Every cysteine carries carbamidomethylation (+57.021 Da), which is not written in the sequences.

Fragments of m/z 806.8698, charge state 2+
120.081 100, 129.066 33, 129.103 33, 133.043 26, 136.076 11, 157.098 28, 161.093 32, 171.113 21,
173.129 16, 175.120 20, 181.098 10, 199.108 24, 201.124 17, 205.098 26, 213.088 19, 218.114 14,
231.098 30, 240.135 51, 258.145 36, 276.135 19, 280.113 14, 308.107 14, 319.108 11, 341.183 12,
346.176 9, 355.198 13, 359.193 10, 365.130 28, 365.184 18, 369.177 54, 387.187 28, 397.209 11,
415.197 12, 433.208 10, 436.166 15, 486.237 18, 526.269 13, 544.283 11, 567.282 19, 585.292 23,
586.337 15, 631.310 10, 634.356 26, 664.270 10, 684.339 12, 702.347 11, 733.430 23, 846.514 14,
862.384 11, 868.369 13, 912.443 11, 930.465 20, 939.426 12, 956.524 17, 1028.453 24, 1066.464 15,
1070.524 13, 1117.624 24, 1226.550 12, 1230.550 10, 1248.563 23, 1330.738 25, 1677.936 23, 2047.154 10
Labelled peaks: y2 = 161.093, y3 = 218.114, y4 = 365.184, y10 = 1028.453, y12 = 1226.550, b2 = 157.098, b3 = 258.145, b4 = 387.187, b6 = 585.292, b9 = 930.465, b12 = 1248.563, b3-18 = 240.135, b4-18 = 369.177, b6-18 = 567.282, b9-18 = 912.443, b11-18 = 1070.524, b12-18 = 1230.550, a2 = 129.103, a4 = 359.193, internal GA = 129.066, internal PT-28 = 171.113, internal VT-28 = 173.129, internal PT-18 = 181.098, internal PT = 199.108, internal VT = 201.124, internal FG = 205.098, internal TE-18 = 213.088, internal TE = 231.098, internal FGA = 276.135, internal CF-28 = 280.113, internal CF = 308.107, internal SAC = 319.108, internal PTF = 346.176, internal CFG = 365.130, internal PTPT = 397.209, internal PTFS = 433.208, internal ACFG = 436.166, internal PTPTFS = 631.310, immonium F = 120.081, immonium C(cam) = 133.043
Suggested sequence: GVTEPTPTFSACFGAA
Confidence in the match: 99%
Modifications: only the fixed ones | Calculated monoisotopic mass: 1611.7239 Da | Precursor mass error: +0.7 ppm | Explained intensity: 71% | Bonds covered: 8 of 15 | Source protein: Phosphoenolpyruvate carboxykinase (ATP) (pckA, A0A411IME6) | Position in protein: 396-411 | Measured neutral mass: 1611.725 Da | Order not shown by the fragments: G1-V2, P5-T6, P7-F9, S10-C12

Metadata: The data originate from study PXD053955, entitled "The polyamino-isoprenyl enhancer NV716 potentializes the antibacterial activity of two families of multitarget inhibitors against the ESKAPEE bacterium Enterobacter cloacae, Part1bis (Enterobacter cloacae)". The sample is from Enterobacter cloacae. Conditions of this sample: strain: ATCC 23355; material: cell lysate; extract: streptavidin enrichment of click-labelled proteins. Proteins were proteolysed with trypsin. Acquisition was done on Q Exactive Plus. Note that fragments of known charge are reported as if singly charged.